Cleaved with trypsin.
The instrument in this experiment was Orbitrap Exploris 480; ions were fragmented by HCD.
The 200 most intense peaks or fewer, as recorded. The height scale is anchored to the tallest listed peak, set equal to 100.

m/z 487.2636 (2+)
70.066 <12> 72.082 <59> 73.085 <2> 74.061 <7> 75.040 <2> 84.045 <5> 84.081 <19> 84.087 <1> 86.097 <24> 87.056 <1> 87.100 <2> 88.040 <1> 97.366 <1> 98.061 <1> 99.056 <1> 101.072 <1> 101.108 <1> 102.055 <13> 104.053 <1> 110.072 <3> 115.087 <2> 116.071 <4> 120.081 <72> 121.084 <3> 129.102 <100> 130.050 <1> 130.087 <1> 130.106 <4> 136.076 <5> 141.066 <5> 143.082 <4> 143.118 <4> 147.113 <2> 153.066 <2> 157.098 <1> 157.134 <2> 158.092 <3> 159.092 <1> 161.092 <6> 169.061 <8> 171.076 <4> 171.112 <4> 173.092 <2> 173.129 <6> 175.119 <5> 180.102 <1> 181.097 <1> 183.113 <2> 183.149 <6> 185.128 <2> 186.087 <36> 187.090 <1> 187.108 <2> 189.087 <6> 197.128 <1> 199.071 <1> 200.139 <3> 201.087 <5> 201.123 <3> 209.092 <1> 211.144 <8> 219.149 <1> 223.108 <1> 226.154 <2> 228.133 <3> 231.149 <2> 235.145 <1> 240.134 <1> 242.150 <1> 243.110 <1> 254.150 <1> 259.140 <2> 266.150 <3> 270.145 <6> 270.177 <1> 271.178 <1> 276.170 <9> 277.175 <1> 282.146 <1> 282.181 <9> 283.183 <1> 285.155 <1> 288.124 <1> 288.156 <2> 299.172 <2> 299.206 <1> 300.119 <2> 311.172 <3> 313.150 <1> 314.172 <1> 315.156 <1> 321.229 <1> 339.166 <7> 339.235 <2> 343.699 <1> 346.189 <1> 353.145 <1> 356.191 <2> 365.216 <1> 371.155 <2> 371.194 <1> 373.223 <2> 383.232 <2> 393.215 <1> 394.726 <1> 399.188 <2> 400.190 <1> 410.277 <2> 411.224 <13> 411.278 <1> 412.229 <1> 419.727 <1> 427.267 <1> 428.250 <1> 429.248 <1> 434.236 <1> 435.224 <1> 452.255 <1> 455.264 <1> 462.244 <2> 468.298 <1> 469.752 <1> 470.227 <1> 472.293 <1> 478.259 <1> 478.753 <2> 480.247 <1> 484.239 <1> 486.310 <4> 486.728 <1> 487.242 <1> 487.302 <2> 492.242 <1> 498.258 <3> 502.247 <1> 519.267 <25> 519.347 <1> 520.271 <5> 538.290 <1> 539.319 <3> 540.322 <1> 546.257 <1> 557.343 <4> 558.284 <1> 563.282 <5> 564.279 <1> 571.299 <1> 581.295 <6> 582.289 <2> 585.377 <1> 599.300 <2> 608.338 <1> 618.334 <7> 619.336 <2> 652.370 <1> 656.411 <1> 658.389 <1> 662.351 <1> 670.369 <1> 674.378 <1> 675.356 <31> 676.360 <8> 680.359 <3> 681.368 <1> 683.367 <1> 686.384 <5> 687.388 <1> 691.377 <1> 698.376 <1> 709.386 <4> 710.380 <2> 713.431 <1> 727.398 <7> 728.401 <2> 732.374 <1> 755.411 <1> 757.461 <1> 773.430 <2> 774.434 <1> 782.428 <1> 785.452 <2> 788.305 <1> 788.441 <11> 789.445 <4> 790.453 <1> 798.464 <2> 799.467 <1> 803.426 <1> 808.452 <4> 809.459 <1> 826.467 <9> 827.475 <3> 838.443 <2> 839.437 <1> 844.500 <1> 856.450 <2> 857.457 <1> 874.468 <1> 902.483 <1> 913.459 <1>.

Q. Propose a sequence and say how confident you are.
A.
- ANLGVGWTR	0.99

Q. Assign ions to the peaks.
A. immonium V 72.082 | immonium V M+1 73.085 | immonium T 74.061 | immonium L/I 86.097 | immonium N 87.056 | immonium L/I M+1 87.100 | a2 158.092 | immonium W 159.092 | b2-17 169.061 | y1 175.119 | b2 186.087 | b2 M+1 187.090 | y2-17 259.140 | a3 271.178 | y2 276.170 | y2 M+1 277.175 | b3-17 282.146 | internal NLG 285.155 | b3 299.172 | b4-17 339.166 | b4 356.191 | y7^2+ 394.726 | a5 427.267 | b5 455.264 | y3 462.244 | precursor-18^2+ 478.259 | precursor-17^2+ 478.753 | y4 519.267 | y4 M+1 520.271 | y5 618.334 | y5 M+1 619.336 | y6 675.356 | y6 M+1 676.360 | y7 788.441 | y7 M+1 789.445 | y7 M+2 790.453 | y8 902.483

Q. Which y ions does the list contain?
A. y1, y2, y3, y4, y5, y6, y7 and y8.

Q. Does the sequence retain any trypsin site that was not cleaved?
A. No.